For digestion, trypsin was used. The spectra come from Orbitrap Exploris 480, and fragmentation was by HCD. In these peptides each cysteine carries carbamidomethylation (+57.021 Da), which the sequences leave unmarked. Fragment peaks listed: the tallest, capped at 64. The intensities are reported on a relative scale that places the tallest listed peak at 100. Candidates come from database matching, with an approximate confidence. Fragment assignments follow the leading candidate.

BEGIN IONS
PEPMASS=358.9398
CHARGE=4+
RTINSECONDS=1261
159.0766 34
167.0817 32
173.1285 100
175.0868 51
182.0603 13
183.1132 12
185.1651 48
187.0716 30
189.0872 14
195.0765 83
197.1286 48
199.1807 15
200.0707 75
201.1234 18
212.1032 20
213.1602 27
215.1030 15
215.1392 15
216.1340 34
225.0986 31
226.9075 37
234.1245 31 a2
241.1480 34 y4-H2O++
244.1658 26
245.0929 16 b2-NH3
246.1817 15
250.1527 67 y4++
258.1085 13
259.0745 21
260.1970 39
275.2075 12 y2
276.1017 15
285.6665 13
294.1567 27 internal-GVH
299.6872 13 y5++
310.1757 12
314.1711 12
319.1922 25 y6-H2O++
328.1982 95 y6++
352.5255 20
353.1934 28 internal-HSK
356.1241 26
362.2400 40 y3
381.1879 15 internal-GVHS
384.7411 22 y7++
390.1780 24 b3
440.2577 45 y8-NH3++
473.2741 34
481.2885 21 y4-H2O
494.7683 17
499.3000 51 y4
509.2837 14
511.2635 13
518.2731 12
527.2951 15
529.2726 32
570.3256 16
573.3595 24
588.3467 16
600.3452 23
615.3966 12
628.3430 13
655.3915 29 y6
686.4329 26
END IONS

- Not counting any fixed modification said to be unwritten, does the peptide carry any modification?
  Yes, as follows: oxidation on M4.

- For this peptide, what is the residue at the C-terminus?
  K (lysine).

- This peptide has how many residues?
  It contains 12 residues.

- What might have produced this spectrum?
  NFQM[+15.9949]QLGVHSKK
ID confidence: almost certain, 99%
Next best: none

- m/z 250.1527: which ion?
  The peak at m/z 250.1527 is the ion y4++, which here means the last 4 residues (HSKK), charge 2+.

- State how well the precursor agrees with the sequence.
  The computed m/z is 358.9396; the error is therefore +0.6 ppm.

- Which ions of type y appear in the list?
  y2, y3, y4, y5, y6 and y7.

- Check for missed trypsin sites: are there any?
  Missed sites: 1, after K11.